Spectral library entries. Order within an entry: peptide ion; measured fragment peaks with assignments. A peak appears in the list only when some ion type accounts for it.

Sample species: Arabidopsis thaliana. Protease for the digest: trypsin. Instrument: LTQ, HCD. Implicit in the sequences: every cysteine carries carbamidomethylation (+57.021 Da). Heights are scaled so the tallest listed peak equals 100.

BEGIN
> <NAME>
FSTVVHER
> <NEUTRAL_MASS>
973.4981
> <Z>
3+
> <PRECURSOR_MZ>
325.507
#|mass|Relative|Ion
1|110.071|8|imm(H)
2|120.081|100|imm(F)
3|161.092|5|internal-ST-CO
4|171.076|3|internal-ST-H2O
5|173.128|11|internal-TV-CO
6|175.119|15|y1
7|183.112|2|internal-TV-H2O
8|189.086|6|internal-ST
9|201.122|4|internal-TV
10|207.112|8|a2
11|221.110|3|y3²⁺
12|304.161|5|y2
13|320.182|4|y5²⁺
14|370.705|2|y6²⁺
15|414.221|2|y7²⁺
16|441.219|14|y3
17|540.288|20|y4
18|639.356|9|y5
END
Confidence: 0.99